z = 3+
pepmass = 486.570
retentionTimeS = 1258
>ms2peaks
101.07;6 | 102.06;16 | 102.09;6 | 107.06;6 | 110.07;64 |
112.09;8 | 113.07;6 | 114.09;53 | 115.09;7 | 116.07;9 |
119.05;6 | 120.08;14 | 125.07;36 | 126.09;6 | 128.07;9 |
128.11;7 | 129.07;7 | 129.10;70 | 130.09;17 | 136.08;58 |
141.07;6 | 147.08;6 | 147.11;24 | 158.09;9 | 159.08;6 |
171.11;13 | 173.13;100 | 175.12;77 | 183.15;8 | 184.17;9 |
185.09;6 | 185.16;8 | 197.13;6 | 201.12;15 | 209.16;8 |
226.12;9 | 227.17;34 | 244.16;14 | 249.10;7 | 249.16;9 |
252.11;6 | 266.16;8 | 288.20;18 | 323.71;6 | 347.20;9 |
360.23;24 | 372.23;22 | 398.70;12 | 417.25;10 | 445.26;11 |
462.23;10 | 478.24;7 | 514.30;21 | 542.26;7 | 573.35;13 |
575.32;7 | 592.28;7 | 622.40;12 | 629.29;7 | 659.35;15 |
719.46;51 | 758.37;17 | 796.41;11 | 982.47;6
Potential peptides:
- SLSSTGEHNQELR (99%)
Intensity explained: 34%
Bonds covered: 8 of 12
Protein's organism: Saccharomyces cerevisiae
Observed mass: 1456.688 Da
Residues the ladder does not order: S1-L2, G6-E7, N9-Q10
Fragment matches:
y1 175.12
y2 288.20
y3 417.25
y5 659.35
y6 796.41
y6 2+ 398.70
y8 982.47
y9 2+ 542.26
b2 201.12
y1-NH3 158.09
a2 173.13
imm. Q 101.07
imm. E 102.06
imm. H 110.07
imm. R-NH3 112.09

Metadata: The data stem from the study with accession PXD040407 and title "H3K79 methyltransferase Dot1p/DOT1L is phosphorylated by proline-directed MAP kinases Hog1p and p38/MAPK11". Taxon: Saccharomyces cerevisiae. The sample: material: purified Dot1p protein (gel band). The digest was prepared with trypsin. Data were collected on Q Exactive HF.